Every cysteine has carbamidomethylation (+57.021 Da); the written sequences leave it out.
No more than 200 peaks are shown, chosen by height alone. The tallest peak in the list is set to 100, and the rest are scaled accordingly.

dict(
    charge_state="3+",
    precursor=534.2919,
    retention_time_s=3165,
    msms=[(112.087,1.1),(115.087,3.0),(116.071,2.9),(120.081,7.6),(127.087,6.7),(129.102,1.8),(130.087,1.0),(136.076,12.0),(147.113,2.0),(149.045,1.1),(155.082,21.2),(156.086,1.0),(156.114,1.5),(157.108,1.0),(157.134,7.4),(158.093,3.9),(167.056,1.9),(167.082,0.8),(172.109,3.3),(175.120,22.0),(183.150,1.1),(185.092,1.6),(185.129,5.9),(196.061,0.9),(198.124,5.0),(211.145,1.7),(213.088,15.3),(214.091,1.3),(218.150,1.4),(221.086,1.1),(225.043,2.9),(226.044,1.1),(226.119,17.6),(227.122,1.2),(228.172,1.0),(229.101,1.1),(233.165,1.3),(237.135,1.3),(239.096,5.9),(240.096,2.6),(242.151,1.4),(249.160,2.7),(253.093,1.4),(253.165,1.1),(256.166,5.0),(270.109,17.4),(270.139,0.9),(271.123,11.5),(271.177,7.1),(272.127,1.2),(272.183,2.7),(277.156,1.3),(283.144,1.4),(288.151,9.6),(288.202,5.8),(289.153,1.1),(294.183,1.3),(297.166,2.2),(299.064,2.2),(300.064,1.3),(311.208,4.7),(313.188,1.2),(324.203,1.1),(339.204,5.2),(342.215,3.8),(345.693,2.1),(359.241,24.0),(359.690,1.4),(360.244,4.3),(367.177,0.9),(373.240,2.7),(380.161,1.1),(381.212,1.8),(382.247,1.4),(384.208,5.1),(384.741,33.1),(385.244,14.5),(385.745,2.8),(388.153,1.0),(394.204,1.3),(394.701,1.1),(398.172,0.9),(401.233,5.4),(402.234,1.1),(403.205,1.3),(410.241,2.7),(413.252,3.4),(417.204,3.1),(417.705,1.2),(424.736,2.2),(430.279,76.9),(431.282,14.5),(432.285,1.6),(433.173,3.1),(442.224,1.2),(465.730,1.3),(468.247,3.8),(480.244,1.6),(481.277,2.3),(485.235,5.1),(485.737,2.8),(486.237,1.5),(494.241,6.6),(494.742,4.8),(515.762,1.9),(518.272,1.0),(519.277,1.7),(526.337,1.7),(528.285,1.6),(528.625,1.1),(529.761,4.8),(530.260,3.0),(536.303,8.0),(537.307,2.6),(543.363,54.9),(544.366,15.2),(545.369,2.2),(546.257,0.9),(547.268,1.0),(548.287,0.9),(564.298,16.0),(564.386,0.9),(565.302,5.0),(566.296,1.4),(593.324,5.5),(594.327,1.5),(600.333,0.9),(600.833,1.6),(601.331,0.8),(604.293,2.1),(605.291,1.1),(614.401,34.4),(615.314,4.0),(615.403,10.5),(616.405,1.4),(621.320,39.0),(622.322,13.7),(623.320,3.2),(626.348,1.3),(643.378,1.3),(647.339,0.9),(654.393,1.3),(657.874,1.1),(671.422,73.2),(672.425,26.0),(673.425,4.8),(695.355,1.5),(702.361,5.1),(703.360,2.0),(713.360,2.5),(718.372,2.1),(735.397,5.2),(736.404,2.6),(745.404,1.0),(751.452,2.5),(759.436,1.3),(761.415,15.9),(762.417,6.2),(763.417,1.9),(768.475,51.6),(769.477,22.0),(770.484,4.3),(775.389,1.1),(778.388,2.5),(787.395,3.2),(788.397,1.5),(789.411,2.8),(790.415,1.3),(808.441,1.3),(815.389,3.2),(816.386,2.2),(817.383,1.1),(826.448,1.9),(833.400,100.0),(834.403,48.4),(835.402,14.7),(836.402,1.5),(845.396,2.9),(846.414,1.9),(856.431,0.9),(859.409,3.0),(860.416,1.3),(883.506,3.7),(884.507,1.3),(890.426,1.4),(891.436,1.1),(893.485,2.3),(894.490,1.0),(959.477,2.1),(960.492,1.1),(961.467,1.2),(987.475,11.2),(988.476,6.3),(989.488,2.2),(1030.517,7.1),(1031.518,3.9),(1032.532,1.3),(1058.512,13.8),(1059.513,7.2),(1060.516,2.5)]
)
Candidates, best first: {"MRLYGPDPGALAALR": "99%"}
Molecular formula: C71H117N21O19S
Calculated mass: 1599.8555 Da
Bonds covered: 13 of 14
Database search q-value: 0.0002
Neutral mass: 1599.854 Da
Order not shown by the fragments: M1-R2
Ions assigned:
Imm-R-NH3 112.087
int GP-CO 127.087
Imm-Y 136.076
int GP 155.082
int GP 13C 156.086
y(1)-H2O 157.108
int AL-CO 157.134
y(1)-NH3 158.093
y(1) 175.120
int PD-CO 185.092
int AL 185.129
int PD 213.088
int PD 13C 214.091
int PGA 226.119
int PGA 13C 227.122
int GAL 242.151
int LY-CO 249.160
int ALA 256.166
int GPD 270.109
b(2)-H2O 270.139
b(2)-NH3 271.123
y(2)-NH3 271.177
b(2)-NH3 13C 272.127
y(2)-NH3 13C 272.183
int LY 277.156
b(2) 288.151
y(2) 288.202
b(2) 13C 289.153
int GALA 313.188
int PGAL 339.204
y(3)-NH3 342.215
y(3) 359.241
b(6)++ 359.690
y(3) 13C 360.244
a(3) 373.240
b(3)-NH3 384.208
y(8)++ 384.741
y(8)++ 13C 385.244
y(8)++ 13C2 385.745
b(3) 401.233
b(3) 13C 402.234
int PGALA 410.241
y(4)-NH3 413.252
b(7)++ 417.204
b(7)++ 13C 417.705
y(4) 430.279
y(4) 13C 431.282
y(4) 13C2 432.285
int YGPD 433.173
b(8)++ 465.730
int PGALAA 481.277
b(9)-H2O++ 485.235
b(9)-H2O++ 13C 485.737
b(9)-H2O++ 13C2 486.237
b(9)++ 494.241
b(9)++ 13C 494.742
y(5)-NH3 526.337
p-H2O+++ 528.285
b(10)++ 529.761
b(10)++ 13C 530.260
a(4) 536.303
a(4) 13C 537.307
y(5) 543.363
y(5) 13C 544.366
y(5) 13C2 545.369
b(4)-NH3 547.268
b(4) 564.298
b(4) 13C 565.302
a(5) 593.324
a(5) 13C 594.327
b(5)-NH3 604.293
b(5)-NH3 13C 605.291
y(6) 614.401
y(6) 13C 615.403
y(6) 13C2 616.405
b(5) 621.320
b(5) 13C 622.322
b(5) 13C2 623.320
y(7)-NH3 654.393
y(7) 671.422
y(7) 13C 672.425
y(7) 13C2 673.425
b(6) 718.372
y(8)-NH3 751.452
y(8) 768.475
y(8) 13C 769.477
y(8) 13C2 770.484
b(7)-H2O 815.389
b(7)-H2O 13C 816.386
b(7)-H2O 13C2 817.383
b(7) 833.400
b(7) 13C 834.403
b(7) 13C2 835.402
b(7) 13C3 836.402
y(9) 883.506
y(9) 13C 884.507
a(9) 959.477
b(9) 987.475
b(9) 13C 988.476
b(9) 13C2 989.488
a(10) 1030.517
a(10) 13C 1031.518
b(10) 1058.512
b(10) 13C 1059.513
b(10) 13C2 1060.516
Probable second peptide in the scan: FLVHDTLYFSYAK [z=3] - y(1) 147.113, y(2) 218.150, y(3) 381.212, y(4) 468.247, y(5) 615.314, b(6) 713.360, b(7) 826.448

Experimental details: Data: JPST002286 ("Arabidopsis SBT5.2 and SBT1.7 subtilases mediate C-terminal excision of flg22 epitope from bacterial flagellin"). Recorded for this sample: organism: Arabidopsis thaliana; strain: Columbia; material: submerged culture medium; genotype: wild type; medium: B5 liquid medium with 1% sucrose; extract: Lys-C/trypsin digest. Protease used: trypsin. Acquired on Q Exactive with HCD.